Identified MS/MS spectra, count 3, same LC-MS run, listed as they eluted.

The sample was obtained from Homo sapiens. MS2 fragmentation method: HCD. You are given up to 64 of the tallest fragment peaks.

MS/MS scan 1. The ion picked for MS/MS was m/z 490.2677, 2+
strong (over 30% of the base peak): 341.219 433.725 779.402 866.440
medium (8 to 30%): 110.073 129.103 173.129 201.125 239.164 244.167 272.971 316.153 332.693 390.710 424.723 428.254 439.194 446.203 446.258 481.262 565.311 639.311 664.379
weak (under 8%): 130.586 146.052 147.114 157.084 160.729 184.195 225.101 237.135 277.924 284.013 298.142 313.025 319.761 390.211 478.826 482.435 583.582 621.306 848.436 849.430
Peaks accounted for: imm(H) (110.073), y1-H2O (129.103), y1 (147.114), a2 (173.129), b2 (201.125), internal-HS (225.101), internal-VH (237.135), y2 (244.167), b3-H2O (298.142), b3 (316.153), y6++ (332.693), y3 (341.219), y7++ (390.211), y8-H2O++ (424.723), y4 (428.254), y8++ (433.725), internal-SDVH (439.194), prec-H2O++ (481.262), y5 (565.311), b6-H2O (621.306), b6 (639.311), y6 (664.379), y7 (779.402), y8-H2O (848.436), y8 (866.440)
Match: LSDVHSPPK
Posterior probability: 99%
Calculated mass: 978.5134 Da
Bond coverage: 8 of 8
Source protein: Centrosomal protein 43 (CEP43, O95684)

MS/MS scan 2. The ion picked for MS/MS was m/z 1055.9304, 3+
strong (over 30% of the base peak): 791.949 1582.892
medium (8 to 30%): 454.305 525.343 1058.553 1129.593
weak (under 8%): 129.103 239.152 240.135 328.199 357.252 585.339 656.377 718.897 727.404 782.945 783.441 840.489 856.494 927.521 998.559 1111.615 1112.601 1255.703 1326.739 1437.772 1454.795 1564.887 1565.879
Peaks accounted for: y1-H2O (129.103), internal-KQA (328.199), y3 (357.252), y4 (454.305), y5 (525.343), y15-H2O++ (718.897), y7 (727.404), y16-H2O++ (782.945), y16++ (791.949), y8 (840.489), y9 (927.521), y10 (998.559), y13 (1255.703), y14 (1326.739), y15-NH3 (1437.772), y15 (1454.795), y16-H2O (1564.887), y16-H2O iso1 (1565.879), y16 (1582.892)
Match: KPEKTYGLRKEPRKQAGSLASLSDAPPLK
Posterior probability: 90%
Calculated mass: 3164.7670 Da
Bond coverage: 11 of 28
Source protein: Centrosomal protein 43 (CEP43, O95684)

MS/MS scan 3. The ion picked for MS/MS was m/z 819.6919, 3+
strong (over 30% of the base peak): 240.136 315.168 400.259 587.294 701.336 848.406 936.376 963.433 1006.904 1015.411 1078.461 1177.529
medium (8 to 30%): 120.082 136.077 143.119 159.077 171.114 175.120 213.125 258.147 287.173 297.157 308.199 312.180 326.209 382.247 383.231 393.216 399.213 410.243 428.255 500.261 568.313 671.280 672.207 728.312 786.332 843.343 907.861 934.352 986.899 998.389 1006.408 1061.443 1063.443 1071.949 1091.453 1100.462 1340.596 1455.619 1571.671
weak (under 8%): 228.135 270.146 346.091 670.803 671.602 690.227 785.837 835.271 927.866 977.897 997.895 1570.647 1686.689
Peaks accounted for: imm(F) (120.082), imm(Y) (136.077), internal-LG-CO (143.119), internal-GT (159.077), internal-LG (171.114), y1 (175.120), internal-GLG (228.135), b3-H2O (240.136), b3 (258.147), a4 (287.173), b4-H2O (297.157), y2 (312.180), b4 (315.168), internal-DDD (346.091), y3 (399.213), a5 (400.259), b5-H2O (410.243), b5 (428.255), y4 (500.261), b7-H2O (568.313), y5 (587.294), y11++ (670.803), y6 (701.336), y12++ (728.312), y14++ (843.343), y7 (848.406), y15++ (907.861), y16-NH3++ (927.866), y16++ (936.376), y8 (963.433), y17-H2O++ (977.897), y17++ (986.899), y18-H2O++ (1006.408), y18-NH3++ (1006.904), y18++ (1015.411), y9-NH3 (1061.443), y19-NH3++ (1063.443), y19++ (1071.949), y9 (1078.461), y20-H2O++ (1091.453), y20++ (1100.462), y10 (1177.529), y11 (1340.596), y12 (1455.619), y13 (1570.647)
Match: GSLGLGTGEDDDYVDDFNSTSHR
Posterior probability: 99%
Calculated mass: 2456.0364 Da
Bond coverage: 20 of 22
Source protein: Centrosomal protein 43 (CEP43, O95684)